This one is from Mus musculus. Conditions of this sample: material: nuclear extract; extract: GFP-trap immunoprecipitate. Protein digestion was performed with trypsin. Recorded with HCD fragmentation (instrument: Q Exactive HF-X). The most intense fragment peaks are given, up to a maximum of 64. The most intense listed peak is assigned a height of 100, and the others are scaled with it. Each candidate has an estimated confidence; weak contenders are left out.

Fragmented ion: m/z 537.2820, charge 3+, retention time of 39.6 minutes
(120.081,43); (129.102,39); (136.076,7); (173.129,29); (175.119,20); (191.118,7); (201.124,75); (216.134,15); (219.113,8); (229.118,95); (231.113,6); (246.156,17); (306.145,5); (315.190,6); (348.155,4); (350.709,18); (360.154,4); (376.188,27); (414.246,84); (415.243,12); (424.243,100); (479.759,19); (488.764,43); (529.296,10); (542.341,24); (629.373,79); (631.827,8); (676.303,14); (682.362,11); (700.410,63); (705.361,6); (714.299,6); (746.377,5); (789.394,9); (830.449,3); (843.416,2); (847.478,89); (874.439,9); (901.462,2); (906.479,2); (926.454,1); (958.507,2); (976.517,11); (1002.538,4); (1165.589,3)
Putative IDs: {"TVFPYKQENQISR": 0.99}
Modified residues: none
Theoretical neutral mass: 1608.8260 Da
Share of listed intensity explained: 20%
Protein's organism: Mus musculus
Measured neutral mass: 1608.824 Da
Order not shown by the fragments: T1-V2, E8-S12
Peak annotations: y1 (175.119) | y6 (746.377) | y7 (874.439) | y8 (1002.538) | y9 (1165.589) | y10^2 (631.827) | y11^2 (705.361) | b2 (201.124) | a2 (173.129) | imm(F) (120.081) | imm(Y) (136.076)